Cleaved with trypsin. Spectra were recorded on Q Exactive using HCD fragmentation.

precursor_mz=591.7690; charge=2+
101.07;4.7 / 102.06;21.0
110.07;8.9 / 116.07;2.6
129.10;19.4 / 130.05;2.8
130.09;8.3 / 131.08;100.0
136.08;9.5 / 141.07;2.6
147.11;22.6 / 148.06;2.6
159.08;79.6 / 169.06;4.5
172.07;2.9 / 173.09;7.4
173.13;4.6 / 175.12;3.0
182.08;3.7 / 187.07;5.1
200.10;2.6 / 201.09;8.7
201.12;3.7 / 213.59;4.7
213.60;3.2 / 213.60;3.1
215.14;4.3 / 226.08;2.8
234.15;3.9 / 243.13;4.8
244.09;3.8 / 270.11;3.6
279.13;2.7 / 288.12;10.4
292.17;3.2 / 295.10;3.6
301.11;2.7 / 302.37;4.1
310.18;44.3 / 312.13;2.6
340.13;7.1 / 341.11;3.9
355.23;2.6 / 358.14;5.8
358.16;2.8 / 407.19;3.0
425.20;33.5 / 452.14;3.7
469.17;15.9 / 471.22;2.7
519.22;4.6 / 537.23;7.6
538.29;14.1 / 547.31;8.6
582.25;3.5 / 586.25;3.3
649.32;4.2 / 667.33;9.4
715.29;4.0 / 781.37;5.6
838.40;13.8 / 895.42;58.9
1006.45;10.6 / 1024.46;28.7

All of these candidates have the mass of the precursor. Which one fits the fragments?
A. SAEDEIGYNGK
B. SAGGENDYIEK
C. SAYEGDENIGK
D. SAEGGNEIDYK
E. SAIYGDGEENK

Selected: D, SAEGGNEIDYK. The b and y ions that match come to 5 for A, 5 for B, 3 for C, 11 for D and 3 for E.

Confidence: high
Interpreted peaks:
- y(1), 147.11
- y(2), 310.18
- y(3), 425.20
- y(4), 538.29
- y(5), 667.33
- y(6), 781.37
- y(7), 838.40
- y(8), 895.42
- y(9), 1024.46
- b(2), 159.08
- b(3), 288.12
- y(1)-H2O, 129.10
- y(1)-NH3, 130.09
- y(2)-H2O, 292.17
- y(3)-H2O, 407.19
- y(5)-H2O, 649.32
- y(9)-H2O, 1006.45
- b(2)-H2O, 141.07
- b(3)-H2O, 270.11
- a(2), 131.08
- int EG-H2O, 169.06
- int GN, 172.07
- int AE-CO, 173.09
- int EG, 187.07
- int AE, 201.09
- int EI-CO, 215.14
- int NE-H2O, 226.08
- int EI, 243.13
- int NE, 244.09
- int GNE, 301.11
- int EGGN, 358.14
- int EID, 358.16
- imm. E, 102.06
- imm. Y, 136.08